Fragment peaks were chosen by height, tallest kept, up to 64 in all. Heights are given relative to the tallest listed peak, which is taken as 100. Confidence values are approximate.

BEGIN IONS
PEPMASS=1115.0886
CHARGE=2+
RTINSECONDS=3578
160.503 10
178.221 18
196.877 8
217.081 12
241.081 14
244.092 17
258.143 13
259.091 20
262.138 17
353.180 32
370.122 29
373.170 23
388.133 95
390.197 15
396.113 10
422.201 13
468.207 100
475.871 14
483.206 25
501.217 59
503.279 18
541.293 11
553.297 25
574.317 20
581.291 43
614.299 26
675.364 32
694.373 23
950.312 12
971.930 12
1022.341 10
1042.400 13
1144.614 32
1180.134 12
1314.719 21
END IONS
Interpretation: [+42.0106]-TDELLTSLGIGEALVTALNEK [probable, 85%]
Mods: acetylation on the N-terminus | Intensity explained: 54% | Backbone bonds with an ion: 10 of 20 | Protein: Helicase HerA-like C-terminal domain-containing protein (Fjoh_0494, A5FMP5) | Residues: 373-393 | Taxon: Flavobacterium johnsoniae | Observed mass: 2228.163 Da | Order not shown by the fragments: T1-D2, T6-L8, G9-I10, G11-V15, N19-K21
Matched peaks: 241.08: b2-H2O+ | 244.09: int NE | 258.14: y2-H2O+ | 259.09: b2+ | 370.12: b3-H2O+ | 373.17: y3-NH3+ | 388.13: b3+ | 390.20: y3+ | 483.21: b4-H2O+ | 501.22: b4+ | 503.28: y4+ | 574.32: y5+ | 614.30: b5+ | 675.36: y6+ | 1144.61: y11+ | 1314.72: y13+

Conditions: In terms of species, the sample is from Flavobacterium johnsoniae UW101. The sample: strain: UW101; material: soluble fraction; extract: SDS-PAGE gel bands, trypsin digest. Peptides were generated by digestion with trypsin. Note that the instrument was Orbitrap Fusion Lumos.